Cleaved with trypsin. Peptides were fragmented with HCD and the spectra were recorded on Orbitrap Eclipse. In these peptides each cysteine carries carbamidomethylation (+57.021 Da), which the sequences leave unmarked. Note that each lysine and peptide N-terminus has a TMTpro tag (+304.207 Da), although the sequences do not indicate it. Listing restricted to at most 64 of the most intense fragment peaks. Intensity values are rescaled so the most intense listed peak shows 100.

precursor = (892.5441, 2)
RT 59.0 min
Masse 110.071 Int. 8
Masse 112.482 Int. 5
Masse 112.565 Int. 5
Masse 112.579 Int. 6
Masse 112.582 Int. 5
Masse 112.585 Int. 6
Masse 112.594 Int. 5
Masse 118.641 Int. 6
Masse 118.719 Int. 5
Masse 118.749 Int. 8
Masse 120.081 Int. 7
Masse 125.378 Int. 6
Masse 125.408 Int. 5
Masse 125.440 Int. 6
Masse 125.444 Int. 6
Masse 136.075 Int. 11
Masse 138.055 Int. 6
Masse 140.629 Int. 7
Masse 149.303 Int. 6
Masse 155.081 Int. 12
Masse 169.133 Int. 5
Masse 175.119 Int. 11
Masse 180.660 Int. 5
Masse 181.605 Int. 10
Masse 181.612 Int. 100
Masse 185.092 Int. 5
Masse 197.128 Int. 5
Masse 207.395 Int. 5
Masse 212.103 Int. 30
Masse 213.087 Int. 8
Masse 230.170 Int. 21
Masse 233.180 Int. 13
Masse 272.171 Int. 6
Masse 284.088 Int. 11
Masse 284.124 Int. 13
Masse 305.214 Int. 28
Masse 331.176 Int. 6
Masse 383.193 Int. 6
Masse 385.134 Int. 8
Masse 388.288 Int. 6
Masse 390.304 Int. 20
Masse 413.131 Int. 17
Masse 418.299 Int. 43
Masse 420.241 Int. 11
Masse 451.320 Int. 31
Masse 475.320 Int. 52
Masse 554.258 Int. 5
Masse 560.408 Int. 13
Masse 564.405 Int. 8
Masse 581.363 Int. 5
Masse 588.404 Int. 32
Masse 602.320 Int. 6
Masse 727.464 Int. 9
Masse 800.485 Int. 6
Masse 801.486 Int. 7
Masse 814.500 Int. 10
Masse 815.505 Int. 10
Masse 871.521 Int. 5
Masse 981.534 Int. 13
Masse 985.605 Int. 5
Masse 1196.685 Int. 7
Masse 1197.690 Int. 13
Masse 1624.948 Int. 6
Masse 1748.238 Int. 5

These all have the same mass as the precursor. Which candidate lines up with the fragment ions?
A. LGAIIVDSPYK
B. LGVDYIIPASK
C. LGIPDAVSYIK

Answer C: LGIPDAVSYIK. Matches among the b and y ions: 3 for A, 3 for B and 10 for C.

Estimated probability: 99%
What each peak is: 136.08: Y immonium, 284.12: internal PDA, 305.21: intact tag, 383.19: internal GIPD, 390.30: a1, 418.30: b1, 451.32: y1, 475.32: b2, 560.41: a3, 564.41: y2, 588.40: b3, 727.46: y3, 800.49: b5, 814.50: y4, 815.51: y4 13C, 871.52: b6, 1196.69: y8